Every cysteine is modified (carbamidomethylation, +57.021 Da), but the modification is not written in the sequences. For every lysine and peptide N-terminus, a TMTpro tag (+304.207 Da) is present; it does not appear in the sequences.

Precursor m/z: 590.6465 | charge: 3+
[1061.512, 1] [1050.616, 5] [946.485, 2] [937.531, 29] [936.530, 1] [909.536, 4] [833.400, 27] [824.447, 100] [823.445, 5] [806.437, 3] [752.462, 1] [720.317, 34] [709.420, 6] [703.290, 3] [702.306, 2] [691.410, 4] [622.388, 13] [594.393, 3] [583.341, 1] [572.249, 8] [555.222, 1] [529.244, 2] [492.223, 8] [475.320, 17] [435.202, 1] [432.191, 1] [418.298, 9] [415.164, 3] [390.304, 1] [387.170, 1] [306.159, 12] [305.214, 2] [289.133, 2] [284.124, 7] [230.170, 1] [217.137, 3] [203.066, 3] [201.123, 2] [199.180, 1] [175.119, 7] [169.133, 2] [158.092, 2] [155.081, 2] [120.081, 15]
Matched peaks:
175.119	y1 +R
306.159	y2 +M
435.202	y3 +E
492.223	y4 +G
720.317	y6 +MP
833.400	y7 +I
946.485	y8 +I
1061.512	y9 +D
418.298	b1 +L
475.320	b2 +G
622.388	b3 +F
709.420	b4 +S
824.447	b5 +D
937.531	b6 +I
1050.616	b7 +I
158.092	y1-NH3
289.133	y2-NH3
572.249	y5-NH3
702.306	y6-H2O
703.290	y6-NH3
691.410	b4-H2O
806.437	b5-H2O
390.304	a1
594.393	a3
909.536	a6
155.081	internal PG
203.066	internal SD
284.124	internal PGE
415.164	internal MPGE
120.081	immonium F
305.214	cleaved tag
Putative peptide: LGFSDIIMPGEMR (99%)
Mods: only the fixed ones; Theoretical neutral mass: 1768.9177 Da; Intensity explained: 94%; Backbone bonds with an ion: 11 of 12; Species: Rattus norvegicus; Observed mass: 1768.918 Da; Order not fixed by the main ion series: M8-P9

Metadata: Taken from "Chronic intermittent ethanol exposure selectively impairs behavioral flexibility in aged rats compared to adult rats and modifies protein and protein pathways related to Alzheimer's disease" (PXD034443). Biological source: Rattus norvegicus. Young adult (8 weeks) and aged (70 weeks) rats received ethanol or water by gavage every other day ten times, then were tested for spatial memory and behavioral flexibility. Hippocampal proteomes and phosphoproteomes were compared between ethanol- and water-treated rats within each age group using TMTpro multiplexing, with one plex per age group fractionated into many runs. Recorded for this sample: material: hippocampus; time: young adult (8 weeks old at start); tmt mix: ethanol gavage and water gavage rats; fraction: 9. Digestion was done with trypsin. Acquisition instrument: Q Exactive HF.